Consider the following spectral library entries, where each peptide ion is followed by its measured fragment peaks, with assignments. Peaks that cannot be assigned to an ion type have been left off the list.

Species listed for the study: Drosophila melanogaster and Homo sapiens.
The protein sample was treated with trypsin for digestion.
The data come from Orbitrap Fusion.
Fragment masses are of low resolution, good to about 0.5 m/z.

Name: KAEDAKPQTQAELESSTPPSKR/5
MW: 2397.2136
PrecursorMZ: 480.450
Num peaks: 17
175.1 20 y1
244.3 13 y4++
292.8 96 y5++
343.3 20 y6++
430.3 46 y8++
444.0 18 b4
487.3 36 y4
494.9 31 y9++
515.1 12 b5
551.3 13 y10++
567.3 17 y5-NH3
575.8 16 b11-H2O++
584.3 100 y5
585.3 51 y5 isotope
643.3 14 b6
649.4 21 b12++
772.3 12 y7
Probability: 0.99